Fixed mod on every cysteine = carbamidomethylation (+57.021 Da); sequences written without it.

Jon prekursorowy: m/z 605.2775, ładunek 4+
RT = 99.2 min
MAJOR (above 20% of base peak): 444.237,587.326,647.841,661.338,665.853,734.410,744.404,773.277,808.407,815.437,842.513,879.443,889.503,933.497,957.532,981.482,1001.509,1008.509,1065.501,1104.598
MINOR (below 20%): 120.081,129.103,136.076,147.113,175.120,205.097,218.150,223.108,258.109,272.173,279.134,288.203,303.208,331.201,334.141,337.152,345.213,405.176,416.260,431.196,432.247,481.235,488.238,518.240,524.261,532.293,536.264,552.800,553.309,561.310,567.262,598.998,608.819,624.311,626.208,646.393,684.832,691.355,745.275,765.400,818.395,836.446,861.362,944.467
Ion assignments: 147.113 is y1+ +K, 842.513 is y7+, 957.532 is y8+ +D, 1104.598 is y9+ +F, 552.800 is y9++, 665.853 is y11++ +PE, 444.237 is y11+++, 626.208 is b5+, 773.277 is b6+ +F, 129.103 is y1-H2O+, 608.819 is y10-NH3++, 745.275 is a6+, 120.081 is immonium F
Top candidate: DDEEHFSNNPEFDTDRIPIK (confidence 90%)
Modifications: none | Elemental formula: C104H152N28O39 | Calculated monoisotopic mass: 2417.0771 Da | Share of listed intensity explained: 23% | Cleavages seen: 7 of 19 | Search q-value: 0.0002 | Neutral mass: 2417.081 Da | Order not shown by the fragments: D1-H5, S7-N9, P10-E11, T14-I19

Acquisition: The study covers Homo sapiens and Toxoplasma gondii RH. Recorded for this sample: strain: RH AP2XII-1 mAID / AP2XI-2 mAID; material: infected human foreskin fibroblast cells; genotype: AP2XII-1 and AP2XI-2 conditional double knockdown (auxin-inducible degron); treatment: indole-3-acetic acid (AP2 depletion); time: 48 h; medium: DMEM with 10% fetal bovine serum. Digestion enzyme: trypsin. Run on Q Exactive HF.